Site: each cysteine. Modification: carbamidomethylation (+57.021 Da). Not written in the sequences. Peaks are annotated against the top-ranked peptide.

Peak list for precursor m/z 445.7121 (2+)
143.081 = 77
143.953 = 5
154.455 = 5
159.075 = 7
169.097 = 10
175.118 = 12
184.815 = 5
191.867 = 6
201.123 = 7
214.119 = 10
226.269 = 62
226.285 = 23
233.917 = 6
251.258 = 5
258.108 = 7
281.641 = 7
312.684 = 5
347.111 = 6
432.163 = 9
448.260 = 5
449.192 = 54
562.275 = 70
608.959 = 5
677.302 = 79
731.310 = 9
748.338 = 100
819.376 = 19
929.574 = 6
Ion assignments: 175.118 -> y1+ +R, 449.192 -> y3+ +CN, 562.275 -> y4+ +I, 281.641 -> y4++, 677.302 -> y5+ +D, 748.338 -> y6+ +A, 819.376 -> y7+ +A, 143.081 -> b2+ +AA, 214.119 -> b3+ +A, 432.163 -> y3-NH3+, 731.310 -> y6-NH3+, 258.108 -> int(AAD)
Peptide matches:
- AAADICNR: 0.99
Mods: only the fixed ones; Elemental formula: C34H59N13O13S; Precursor error: +2.3 ppm; Backbone bonds with an ion: 6 of 7; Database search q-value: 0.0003; From protein: Peptidase M24 domain-containing protein (CHLRE_13g604650v5, A8JAW4); Residues: 25-32; Taxon: Chlamydomonas reinhardtii; Residues whose order the peaks leave open: C6-N7

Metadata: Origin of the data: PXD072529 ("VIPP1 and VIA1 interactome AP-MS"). Species in the dataset: Synechocystis sp. PCC 6803 and Chlamydomonas reinhardtii. Conditions of this sample: extract: co-immunoprecipitation eluate, in-gel trypsin digest. The protein sample was treated with trypsin for digestion. Precursor fragmentation: HCD.